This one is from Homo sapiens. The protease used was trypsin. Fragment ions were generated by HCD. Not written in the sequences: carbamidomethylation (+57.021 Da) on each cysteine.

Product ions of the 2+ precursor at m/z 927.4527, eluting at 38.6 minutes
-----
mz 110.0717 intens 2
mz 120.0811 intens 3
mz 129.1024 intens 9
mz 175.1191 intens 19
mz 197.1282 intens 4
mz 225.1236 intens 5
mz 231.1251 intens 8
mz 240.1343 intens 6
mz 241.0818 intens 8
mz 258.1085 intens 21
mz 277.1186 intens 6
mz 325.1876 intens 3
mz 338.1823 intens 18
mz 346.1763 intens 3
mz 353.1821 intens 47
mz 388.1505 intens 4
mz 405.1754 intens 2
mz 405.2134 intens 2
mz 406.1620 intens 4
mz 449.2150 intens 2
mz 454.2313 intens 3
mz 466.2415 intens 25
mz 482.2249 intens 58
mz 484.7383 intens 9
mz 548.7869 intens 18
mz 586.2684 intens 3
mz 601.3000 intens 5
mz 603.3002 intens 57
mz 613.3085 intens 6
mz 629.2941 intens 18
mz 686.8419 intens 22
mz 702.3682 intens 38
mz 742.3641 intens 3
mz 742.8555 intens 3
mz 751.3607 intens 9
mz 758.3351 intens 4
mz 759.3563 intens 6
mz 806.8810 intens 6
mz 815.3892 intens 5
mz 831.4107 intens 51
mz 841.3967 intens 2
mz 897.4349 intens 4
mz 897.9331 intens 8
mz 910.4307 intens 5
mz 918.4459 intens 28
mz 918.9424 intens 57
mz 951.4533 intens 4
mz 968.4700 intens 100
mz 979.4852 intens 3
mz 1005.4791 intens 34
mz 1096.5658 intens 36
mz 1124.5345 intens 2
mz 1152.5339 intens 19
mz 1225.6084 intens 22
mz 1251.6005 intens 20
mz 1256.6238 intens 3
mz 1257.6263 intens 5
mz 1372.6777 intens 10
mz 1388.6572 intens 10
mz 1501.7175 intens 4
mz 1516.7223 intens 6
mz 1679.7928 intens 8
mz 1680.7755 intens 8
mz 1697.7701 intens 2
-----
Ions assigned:
* 968.4700 = y7
* 482.2249 = b4
* 603.3002 = y4
* 918.9424 = p-NH3^2
* 831.4107 = y6
* 353.1821 = b3
* 702.3682 = y5
* 1096.5658 = y8
* 1005.4791 = b8-H2O
* 918.4459 = p-H2O^2
* 466.2415 = y3
* 686.8419 = y10^2
* 1225.6084 = y9
* 258.1085 = internal QE
* 1251.6005 = b10
* 1152.5339 = b9
* 175.1191 = y1
* 338.1823 = y2
* 548.7869 = y8^2
* 629.2941 = b5
* 1372.6777 = y10
* 1388.6572 = b11
* 484.7383 = y7^2
* 751.3607 = y11^2
* 1679.7928 = b13
* 277.1186 = internal EF
* 806.8810 = y12-NH3^2
* 1516.7223 = b12
* 613.3085 = y9^2
* 815.3892 = y12^2
* 225.1236 = b2
* 601.3000 = a5
* 758.3351 = b6
* 1501.7175 = y11
* 388.1505 = internal EFE-H2O
* 197.1282 = a2
* 406.1620 = internal EFE
* 742.3641 = y11-H2O^2
* 586.2684 = y4-NH3
* 454.2313 = a4
* 120.0811 = imm F
* 742.8555 = y11-NH3^2
* 325.1876 = a3
* 449.2150 = y3-NH3
* 405.2134 = internal FEK
* 1124.5345 = a9
* 110.0717 = imm H
* 405.1754 = internal QEF
Shortlist:
#1 [Gln->pyro-Glu]-QLQEFEKHEVHQYR - 99%
Mods: cyclisation to pyroglutamate on the N-terminus; Molecular formula: C83H120N24O25; Intensity explained: 91%; From protein: Dual specificity protein phosphatase 22 (DUSP22, Q9NRW4); Residues: 134-147; Species: Homo sapiens; Observed mass: 1852.891 Da; Residues the ladder does not order: Q1-L2